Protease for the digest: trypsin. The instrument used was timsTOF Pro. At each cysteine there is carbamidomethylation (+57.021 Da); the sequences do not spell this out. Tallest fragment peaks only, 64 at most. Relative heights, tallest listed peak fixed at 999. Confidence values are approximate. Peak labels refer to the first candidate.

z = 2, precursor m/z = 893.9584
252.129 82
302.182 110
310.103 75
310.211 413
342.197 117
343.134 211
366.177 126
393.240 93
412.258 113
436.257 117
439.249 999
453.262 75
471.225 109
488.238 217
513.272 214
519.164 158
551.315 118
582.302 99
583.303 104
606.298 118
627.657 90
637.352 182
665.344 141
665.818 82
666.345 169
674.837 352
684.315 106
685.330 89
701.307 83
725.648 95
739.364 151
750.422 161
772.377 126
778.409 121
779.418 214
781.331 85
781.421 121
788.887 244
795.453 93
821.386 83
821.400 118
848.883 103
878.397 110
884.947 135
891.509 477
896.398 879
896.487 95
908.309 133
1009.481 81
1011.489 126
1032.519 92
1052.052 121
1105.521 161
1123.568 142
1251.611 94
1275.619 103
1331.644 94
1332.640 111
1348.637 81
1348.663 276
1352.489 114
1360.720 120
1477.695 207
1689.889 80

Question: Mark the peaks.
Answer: [(684.315, "y6"), (896.398, "y8"), (1009.481, "y9"), (1251.611, "y11"), (1348.663, "y12"), (674.837, "y12^2"), (1477.695, "y13"), (739.364, "y13^2"), (788.887, "y14^2"), (1689.889, "y15"), (310.211, "b3"), (439.249, "b4"), (665.344, "b6"), (891.509, "b8"), (1275.619, "b12"), (781.331, "y7-18"), (878.397, "y8-18"), (1105.521, "y10-17"), (1331.644, "y12-17"), (665.818, "y12-18^2"), (637.352, "a6"), (884.947, "prec-18^2"), (342.197, "int(IVE)"), (1332.640, "y12-17 iso1")]

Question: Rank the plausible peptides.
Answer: PIVEPEILPDGDHDLK, 0.99

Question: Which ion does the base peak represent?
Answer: The m/z 439.249 peak is b4, meaning the first 4 residues (PIVE), charge 1+.

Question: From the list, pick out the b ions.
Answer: b3, b4, b6, b8 and b12.